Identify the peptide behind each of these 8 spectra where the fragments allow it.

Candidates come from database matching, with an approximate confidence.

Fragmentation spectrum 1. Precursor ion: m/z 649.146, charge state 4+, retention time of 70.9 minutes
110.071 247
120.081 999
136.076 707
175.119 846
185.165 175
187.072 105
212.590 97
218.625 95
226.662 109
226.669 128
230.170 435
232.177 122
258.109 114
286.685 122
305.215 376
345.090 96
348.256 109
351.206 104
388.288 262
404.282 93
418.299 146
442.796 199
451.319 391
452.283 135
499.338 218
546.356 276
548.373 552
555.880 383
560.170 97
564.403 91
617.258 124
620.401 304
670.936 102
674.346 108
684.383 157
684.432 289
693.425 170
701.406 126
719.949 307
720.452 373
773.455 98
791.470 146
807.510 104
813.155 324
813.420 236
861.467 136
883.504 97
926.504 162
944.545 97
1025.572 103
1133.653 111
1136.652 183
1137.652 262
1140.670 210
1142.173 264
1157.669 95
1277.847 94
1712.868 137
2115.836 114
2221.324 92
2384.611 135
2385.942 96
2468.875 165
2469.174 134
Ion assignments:
- y1 +R, 175.119
- y4(2+) +QLR, 286.685
- y5 +E, 701.406
- y5(2+), 351.206
- b1 +[TMTpro]-F, 452.283
- b2(2+) +K[TMTpro], 442.796
- b3(2+) +L, 499.338
- b4(2+) +L, 555.880
- b5(2+) +E, 620.401
- b6(2+) +Q, 684.432
- b7(2+) +A, 719.949
- y5-NH3, 684.383
- y6-NH3, 813.420
- y7-NH3, 926.504
- y8-NH3, 1025.572
- immonium F, 120.081
- cleaved tag, 305.215
- b7(2+) 13C, 720.452
Proposed sequence: [TMTpro]-FK[TMTpro]LLEQALVIEEQLRR
Estimated probability: 99%
Other possibilities: none
Molecular formula: C106[13C]14H203N27[15N]4O31 | Backbone bonds with an ion: 10 of 15 | Order not fixed by the main ion series: L8-E11, Q13-R15

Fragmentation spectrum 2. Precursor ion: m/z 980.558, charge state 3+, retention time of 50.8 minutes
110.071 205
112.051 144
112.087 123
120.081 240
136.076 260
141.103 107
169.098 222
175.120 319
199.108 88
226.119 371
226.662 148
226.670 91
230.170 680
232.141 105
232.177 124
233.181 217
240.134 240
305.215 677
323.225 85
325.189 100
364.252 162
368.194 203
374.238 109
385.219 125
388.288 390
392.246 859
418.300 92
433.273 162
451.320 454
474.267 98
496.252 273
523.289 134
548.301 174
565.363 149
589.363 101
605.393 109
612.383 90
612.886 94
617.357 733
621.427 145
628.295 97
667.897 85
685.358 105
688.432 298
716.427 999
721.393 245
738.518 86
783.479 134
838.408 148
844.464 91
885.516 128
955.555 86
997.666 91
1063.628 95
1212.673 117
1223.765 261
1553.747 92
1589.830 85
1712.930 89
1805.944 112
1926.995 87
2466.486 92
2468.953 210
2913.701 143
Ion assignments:
- y1 +K[TMTpro], 451.320
- y2 +N, 565.363
- y3 +K[TMTpro], 997.666
- y5 +PE, 1223.765
- y5(2+), 612.383
- b1 +[TMTpro]-S, 392.246
- b3 +PQ, 617.357
- b4 +V, 716.427
- b7 +PAA, 955.555
- a1, 364.252
- a3, 589.363
- a4, 688.432
- PAA internal, 240.134
- PQV internal, 325.189
- PAAQ internal, 368.194
- PAAQQ internal, 496.252
- immonium F, 120.081
- cleaved tag, 305.215
- y5(2+) 13C, 612.886
Proposed sequence: [TMTpro]-SPQVPAAQQMLNFPEK[TMTpro]NK[TMTpro]
Estimated probability: 90%
Other possibilities: none
Molecular formula: C113[13C]21H218N28[15N]6O36S | Backbone bonds with an ion: 8 of 17 | Species: Homo sapiens | Order not fixed by the main ion series: P2-Q3, P5-A7, Q8-F13, P14-E15

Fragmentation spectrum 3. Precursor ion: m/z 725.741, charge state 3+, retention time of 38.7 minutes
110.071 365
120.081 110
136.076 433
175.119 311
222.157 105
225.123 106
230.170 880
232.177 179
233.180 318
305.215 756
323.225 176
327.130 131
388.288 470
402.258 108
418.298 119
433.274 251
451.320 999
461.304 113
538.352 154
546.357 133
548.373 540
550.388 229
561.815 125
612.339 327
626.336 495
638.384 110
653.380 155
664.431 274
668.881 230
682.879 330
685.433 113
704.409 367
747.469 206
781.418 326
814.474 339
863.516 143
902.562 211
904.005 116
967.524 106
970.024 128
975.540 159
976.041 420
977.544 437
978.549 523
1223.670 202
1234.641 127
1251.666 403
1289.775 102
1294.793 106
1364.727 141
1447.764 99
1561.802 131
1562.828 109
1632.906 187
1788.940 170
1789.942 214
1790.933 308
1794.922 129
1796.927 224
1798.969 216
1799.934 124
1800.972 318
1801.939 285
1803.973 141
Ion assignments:
- y1 +K[TMTpro], 451.320
- y2 +V, 550.388
- y3 +N, 664.431
- b1 +[TMTpro]-Q, 433.274
- b2 +L, 546.357
- b6(2+), 561.815
- b7 +E, 1251.666
- b7(2+), 626.336
- b8(2+) +L, 682.879
- y4-CH4SO, 747.469
- b3-NH3, 685.433
- b4-NH3, 814.474
- b5-NH3, 977.544
- b7-NH3, 1234.641
- a7, 1223.670
- precursor-CH4SO(3+), 704.409
- immonium Y, 136.076
- cleaved tag, 305.215
- b5-NH3 13C, 978.549
Proposed sequence: [TMTpro]-QLREYQELM[Oxidation]NVK[TMTpro]
Estimated probability: 99%
Other possibilities: none
Molecular formula: C83[13C]14H161N21[15N]4O28S | Backbone bonds with an ion: 8 of 11 | Species: Homo sapiens | Order not fixed by the main ion series: R3-Q6

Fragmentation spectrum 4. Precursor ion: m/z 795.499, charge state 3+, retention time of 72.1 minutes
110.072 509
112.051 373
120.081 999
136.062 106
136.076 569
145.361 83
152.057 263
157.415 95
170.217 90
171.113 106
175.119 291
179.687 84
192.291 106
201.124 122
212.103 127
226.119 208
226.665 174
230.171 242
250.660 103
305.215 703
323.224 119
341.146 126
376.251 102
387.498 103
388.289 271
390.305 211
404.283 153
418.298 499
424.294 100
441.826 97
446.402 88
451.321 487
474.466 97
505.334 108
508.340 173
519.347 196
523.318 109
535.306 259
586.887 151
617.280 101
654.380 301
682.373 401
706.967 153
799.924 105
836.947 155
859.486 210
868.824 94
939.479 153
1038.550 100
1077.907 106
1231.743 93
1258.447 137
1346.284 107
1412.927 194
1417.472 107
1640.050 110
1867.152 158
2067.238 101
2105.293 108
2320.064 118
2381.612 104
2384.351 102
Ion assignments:
- y1 +R, 175.119
- y9, 1412.927
- y9(2+), 706.967
- y11 +NL, 1640.050
- b1 +[TMTpro]-I, 418.298
- b2 +T, 519.347
- b5 +PEN, 859.486
- a1, 390.305
- cleaved tag, 305.215
Proposed sequence: [TMTpro]-ITPENLPQILLQLK[TMTpro]R
Estimated probability: 90%
Other possibilities: none
Molecular formula: C97[13C]14H192N24[15N]4O28 | Backbone bonds with an ion: 6 of 14 | Species: Homo sapiens | Order not fixed by the main ion series: P3-E4, P7-K14

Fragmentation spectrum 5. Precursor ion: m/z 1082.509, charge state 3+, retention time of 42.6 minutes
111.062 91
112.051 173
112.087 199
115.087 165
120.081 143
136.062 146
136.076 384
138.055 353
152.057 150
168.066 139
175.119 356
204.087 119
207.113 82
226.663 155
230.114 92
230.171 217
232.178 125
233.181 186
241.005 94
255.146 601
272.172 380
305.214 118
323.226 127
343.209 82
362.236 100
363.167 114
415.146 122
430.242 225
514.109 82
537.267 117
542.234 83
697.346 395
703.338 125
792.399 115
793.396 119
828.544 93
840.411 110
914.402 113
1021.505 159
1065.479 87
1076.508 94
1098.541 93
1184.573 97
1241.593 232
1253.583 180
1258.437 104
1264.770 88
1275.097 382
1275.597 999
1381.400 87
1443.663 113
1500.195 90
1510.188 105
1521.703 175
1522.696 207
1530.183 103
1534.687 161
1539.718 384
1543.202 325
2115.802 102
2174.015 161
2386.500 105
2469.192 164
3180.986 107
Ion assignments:
- y1 +R, 175.119
- y2 +P, 272.172
- y3 +A, 343.209
- y4 +S, 430.242
- y7 +SQF, 792.399
- y9 +TQ, 1021.505
- y10 +Y, 1184.573
- y11 +G, 1241.593
- y14 +PNS, 1539.718
- y23(2+), 1275.097
- b1 +[TMTpro]-G, 362.236
- b4 +GYD, 697.346
- b7(2+) +GYR, 537.267
- y2-NH3, 255.146
- y4-NH3(2+), 207.113
- y14-H2O, 1521.703
- y14-NH3, 1522.696
- b24-NH3(2+), 1443.663
- precursor-H2O(3+), 1076.508
- TQ internal, 230.114
- SQF internal, 363.167
- immonium R-NH3, 112.087
- immonium F, 120.081
- immonium Y, 136.076
- cleaved tag, 305.214
- y7 13C, 793.396
- y23(2+) 13C, 1275.597
Proposed sequence: [TMTpro]-GGYDGYRPSFSNTPNSGYTQSQFSAPR
Estimated probability: 90%
Other possibilities: none
Molecular formula: C136[13C]7H206N38[15N]2O47 | Backbone bonds with an ion: 12 of 26 | Species: Homo sapiens | Order not fixed by the main ion series: G2-D4, G5-R7, P8-T13, P14-S16, T19-Q20, S21-F23

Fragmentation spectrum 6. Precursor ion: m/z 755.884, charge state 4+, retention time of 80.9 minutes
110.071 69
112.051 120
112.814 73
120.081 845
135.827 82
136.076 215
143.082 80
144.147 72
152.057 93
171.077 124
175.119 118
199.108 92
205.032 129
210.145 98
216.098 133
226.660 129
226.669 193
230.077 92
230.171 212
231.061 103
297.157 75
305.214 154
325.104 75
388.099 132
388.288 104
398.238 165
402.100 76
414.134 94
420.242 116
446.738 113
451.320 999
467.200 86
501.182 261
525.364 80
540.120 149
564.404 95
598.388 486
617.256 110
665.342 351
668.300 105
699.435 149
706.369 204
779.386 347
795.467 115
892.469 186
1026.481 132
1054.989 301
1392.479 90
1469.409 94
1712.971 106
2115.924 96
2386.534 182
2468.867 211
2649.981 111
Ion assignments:
- y1 +K[TMTpro], 451.320
- y2 +F, 598.388
- y3 +T, 699.435
- b4, 665.342
- b5 +N, 779.386
- b6 +L, 892.469
- b16(2+), 1026.481
- b17(2+) +G, 1054.989
- y4-H2O, 795.467
- y4-H2O(2+), 398.238
- NT internal, 216.098
- DN internal, 230.077
- DD internal, 231.061
- immonium F, 120.081
- cleaved tag, 305.214
Proposed sequence: [TMTpro]-GSTDNLMDDIERAVDDGVNTFK[TMTpro]
Estimated probability: 90%
Other possibilities: none
Molecular formula: C115[13C]14H208N30[15N]4O46S | Backbone bonds with an ion: 8 of 21 | Species: Homo sapiens | Order not fixed by the main ion series: G1-D4, M7-D16, V18-N19

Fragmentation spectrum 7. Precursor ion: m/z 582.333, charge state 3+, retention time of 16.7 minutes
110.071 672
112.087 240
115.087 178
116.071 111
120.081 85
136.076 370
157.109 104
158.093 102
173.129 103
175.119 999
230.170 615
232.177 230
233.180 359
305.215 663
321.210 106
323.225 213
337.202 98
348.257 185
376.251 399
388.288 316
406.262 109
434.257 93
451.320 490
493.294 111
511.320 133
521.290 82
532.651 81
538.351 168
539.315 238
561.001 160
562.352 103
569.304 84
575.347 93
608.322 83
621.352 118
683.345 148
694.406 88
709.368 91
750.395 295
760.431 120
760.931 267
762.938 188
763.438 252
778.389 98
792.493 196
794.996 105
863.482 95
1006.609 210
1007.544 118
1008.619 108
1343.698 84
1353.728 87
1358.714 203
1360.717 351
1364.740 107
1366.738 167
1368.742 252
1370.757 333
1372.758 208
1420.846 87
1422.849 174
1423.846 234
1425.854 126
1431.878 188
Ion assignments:
- y1 +R, 175.119
- b1 +[TMTpro]-T, 406.262
- b2 +S, 493.294
- b3 +Q, 621.352
- b4 +E, 750.395
- b5 +I, 863.482
- y1-H2O, 157.109
- y1-NH3, 158.093
- precursor-CH4SO(3+), 561.001
- immonium R-NH3, 112.087
- cleaved tag, 305.215
Proposed sequence: [TMTpro]-TSQEIQM[Oxidation]K[TMTpro]R
Estimated probability: 45%
Other possibilities: [TMTpro]-TSQELQM[Oxidation]K[TMTpro]R (prob. 45%)
Mass alone cannot separate the I and L versions.

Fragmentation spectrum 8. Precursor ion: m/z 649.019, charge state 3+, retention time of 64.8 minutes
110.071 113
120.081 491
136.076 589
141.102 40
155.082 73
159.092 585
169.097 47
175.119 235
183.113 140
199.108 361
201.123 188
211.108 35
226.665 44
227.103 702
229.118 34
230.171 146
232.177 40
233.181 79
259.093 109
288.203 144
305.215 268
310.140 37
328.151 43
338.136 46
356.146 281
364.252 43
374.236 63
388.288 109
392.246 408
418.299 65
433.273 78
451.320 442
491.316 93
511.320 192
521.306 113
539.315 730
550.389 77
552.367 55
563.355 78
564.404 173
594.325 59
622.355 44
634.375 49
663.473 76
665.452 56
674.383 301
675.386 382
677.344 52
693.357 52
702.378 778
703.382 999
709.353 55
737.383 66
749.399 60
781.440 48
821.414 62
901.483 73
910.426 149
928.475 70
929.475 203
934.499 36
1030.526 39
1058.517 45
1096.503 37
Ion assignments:
- y1 +K[TMTpro], 451.320
- y2 +L, 564.404
- y3 +V, 663.473
- b3 +[TMTpro]-TGM, 594.325
- b4 +D, 709.353
- b6 +SN, 910.426
- b7 +W, 1096.503
- immonium W, 159.092
- cleaved tag, 305.215
Proposed sequence: [TMTpro]-TGMDSNWWVLK[TMTpro]
Estimated probability: 90%
Other possibilities: none
Molecular formula: C77[13C]14H139N17[15N]4O23S | Backbone bonds with an ion: 7 of 10 | Order not fixed by the main ion series: T1-M3, S5-N6

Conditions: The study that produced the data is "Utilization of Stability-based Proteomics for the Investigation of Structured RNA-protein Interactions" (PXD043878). The sample was taken from Homo sapiens. Sample details: strain: LNCaP; material: nuclear lysate. Cleavage enzyme: trypsin. Instrument: Orbitrap Exploris 480; fragmentation: HCD.